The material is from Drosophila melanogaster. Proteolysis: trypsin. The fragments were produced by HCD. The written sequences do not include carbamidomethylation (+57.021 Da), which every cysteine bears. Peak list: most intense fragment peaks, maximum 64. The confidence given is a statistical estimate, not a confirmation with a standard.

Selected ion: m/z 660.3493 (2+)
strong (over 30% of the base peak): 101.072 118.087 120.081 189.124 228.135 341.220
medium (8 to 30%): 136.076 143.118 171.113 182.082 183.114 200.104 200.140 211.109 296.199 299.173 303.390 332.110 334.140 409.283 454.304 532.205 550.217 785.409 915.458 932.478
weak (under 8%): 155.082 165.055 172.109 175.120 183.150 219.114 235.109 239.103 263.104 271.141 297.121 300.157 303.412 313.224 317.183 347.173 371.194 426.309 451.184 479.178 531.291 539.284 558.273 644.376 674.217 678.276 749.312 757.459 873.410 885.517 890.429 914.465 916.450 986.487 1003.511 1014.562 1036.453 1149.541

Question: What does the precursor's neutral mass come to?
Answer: (m/z − 1.00728) × 2 = 1318.684 Da.

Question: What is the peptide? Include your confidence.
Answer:
#1 LNLLSEDFAQAV (99%)

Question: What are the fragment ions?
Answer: 118.087 y1+, 189.124 y2+, 317.183 y3+, 228.135 b2+, 341.220 b3+, 454.304 b4+, 785.409 b7+, 932.478 b8+, 1003.511 b9+, 171.113 y2-H2O+, 299.173 y3-H2O+, 300.157 y3-NH3+, 371.194 y4-NH3+, 211.109 b2-NH3+, 914.465 b8-H2O+, 915.458 b8-NH3+, 986.487 b9-NH3+, 200.140 a2+, 313.224 a3+, 426.309 a4+, 172.109 int AQ-CO, 200.104 int AQ, 219.114 int FA, 235.109 int DF-CO, 263.104 int DF, 271.141 int AQA, 332.110 int SED, 334.140 int DFA, 347.173 int FAQ, 479.178 int SEDF, 101.072 Imm-Q, 120.081 Imm-F